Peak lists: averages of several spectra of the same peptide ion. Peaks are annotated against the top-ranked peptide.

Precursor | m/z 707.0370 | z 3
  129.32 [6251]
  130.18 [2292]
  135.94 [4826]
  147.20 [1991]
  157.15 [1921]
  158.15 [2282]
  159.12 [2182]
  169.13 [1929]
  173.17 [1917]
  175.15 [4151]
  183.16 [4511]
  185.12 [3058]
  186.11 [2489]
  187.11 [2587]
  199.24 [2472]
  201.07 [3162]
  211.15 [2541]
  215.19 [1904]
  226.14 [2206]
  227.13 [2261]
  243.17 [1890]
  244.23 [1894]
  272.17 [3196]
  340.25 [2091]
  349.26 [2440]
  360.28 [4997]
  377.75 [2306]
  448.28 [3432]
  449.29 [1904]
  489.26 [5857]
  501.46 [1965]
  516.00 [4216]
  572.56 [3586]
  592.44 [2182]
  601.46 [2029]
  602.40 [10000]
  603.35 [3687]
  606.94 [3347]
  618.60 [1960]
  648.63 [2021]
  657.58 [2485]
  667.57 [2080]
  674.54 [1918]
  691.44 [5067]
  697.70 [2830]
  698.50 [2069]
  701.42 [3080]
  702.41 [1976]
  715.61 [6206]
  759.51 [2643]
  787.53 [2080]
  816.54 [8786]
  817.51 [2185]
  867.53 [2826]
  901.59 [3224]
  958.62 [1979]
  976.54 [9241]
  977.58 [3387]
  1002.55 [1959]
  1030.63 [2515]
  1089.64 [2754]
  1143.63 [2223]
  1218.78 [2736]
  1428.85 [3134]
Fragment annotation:
ion	m/z
y1 +R	175.15
y3 +GQ	360.28
y4 +E	489.26
y5 +L	602.40
y6 +L	715.61
y7 +T	816.54
y8 +C(cam)	976.54
y9 +L	1089.64
y10 +E	1218.78
y12 +PI	1428.85
y17^2	1002.55
b2 +DK	244.23
b5 +PNH	592.44
b6 +V	691.44
b8 +PI	901.59
b9 +E	1030.63
b9^2	516.00
b10 +L	1143.63
b10^2	572.56
b13^2 +C(cam)TL	759.51
y1-H2O	157.15
y1-NH3	158.15
y8-H2O	958.62
y11-H2O^2	657.58
b2-H2O	226.14
b2-NH3	227.13
p-H2O^3	701.42
y5+i	603.35
y7+i	817.51
y8+i	977.58
Peptide call: DKPNHVPIELC(cam)TLLEGQR
Match confidence: 0.99
Lower-ranked matches: none close
Calculated mass: 2118.0892 Da; Bonds covered: 13 of 17; Residues the ladder does not order: P3-H5, P7-I8, G16-Q17

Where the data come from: The origin of the sample is Zea mays. The technique used to fragment the peptides was HCD. Low-resolution MS/MS; allow 0.5 m/z on fragment masses.